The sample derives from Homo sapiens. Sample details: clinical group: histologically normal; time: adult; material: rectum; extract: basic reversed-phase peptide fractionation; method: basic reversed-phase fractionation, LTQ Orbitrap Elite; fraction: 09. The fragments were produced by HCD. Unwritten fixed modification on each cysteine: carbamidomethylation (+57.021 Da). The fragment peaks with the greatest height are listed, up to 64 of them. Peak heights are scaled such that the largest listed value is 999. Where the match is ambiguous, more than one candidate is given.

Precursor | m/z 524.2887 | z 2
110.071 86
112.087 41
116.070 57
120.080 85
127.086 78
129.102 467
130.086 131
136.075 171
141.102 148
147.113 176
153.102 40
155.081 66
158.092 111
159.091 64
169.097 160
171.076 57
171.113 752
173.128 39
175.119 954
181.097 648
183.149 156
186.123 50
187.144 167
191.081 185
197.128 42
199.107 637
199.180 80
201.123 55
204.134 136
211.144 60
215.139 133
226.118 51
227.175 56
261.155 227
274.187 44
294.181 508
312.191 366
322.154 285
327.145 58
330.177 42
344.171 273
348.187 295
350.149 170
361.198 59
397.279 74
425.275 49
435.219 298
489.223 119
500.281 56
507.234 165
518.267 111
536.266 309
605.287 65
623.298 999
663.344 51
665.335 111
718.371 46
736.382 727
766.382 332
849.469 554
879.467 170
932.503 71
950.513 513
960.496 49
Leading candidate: PTLLSTSSGGK
Reliability: 0.99
Other contenders: n/a
Chemical formula: C44H78N12O17; Calculated monoisotopic mass: 1046.5608 Da; Share of listed intensity explained: 65%; Species: Homo sapiens; Measured neutral mass: 1046.563 Da; Residues the ladder does not order: none
Ions assigned:
110.071 86 none
112.087 41 none
116.070 57 none
120.080 85 none
127.086 78 none
129.102 467 y1-18
130.086 131 y1-17
136.075 171 none
141.102 148 none
147.113 176 y1
153.102 40 none
155.081 66 none
158.092 111 none
159.091 64 none
169.097 160 none
171.076 57 none
171.113 752 a2
173.128 39 LS-28 internal
175.119 954 none
181.097 648 b2-18
183.149 156 none
186.123 50 y2-18
187.144 167 TL-28 internal
191.081 185 none
197.128 42 TL-18 internal
199.107 637 b2
199.180 80 LL-28 internal
201.123 55 LS internal
204.134 136 y2
211.144 60 none
215.139 133 TL internal
226.118 51 none
227.175 56 LL internal
261.155 227 y3
274.187 44 none
294.181 508 b3-18
312.191 366 b3
322.154 285 none
327.145 58 none
330.177 42 y4-18
344.171 273 none
348.187 295 y4
350.149 170 none
361.198 59 none
397.279 74 a4
425.275 49 b4
435.219 298 y5
489.223 119 none
500.281 56 none
507.234 165 none
518.267 111 none
536.266 309 y6
605.287 65 y7-18
623.298 999 y7
663.344 51 none
665.335 111 none
718.371 46 y8-18
736.382 727 y8
766.382 332 none
849.469 554 y9
879.467 170 none
932.503 71 y10-18
950.513 513 y10
960.496 49 none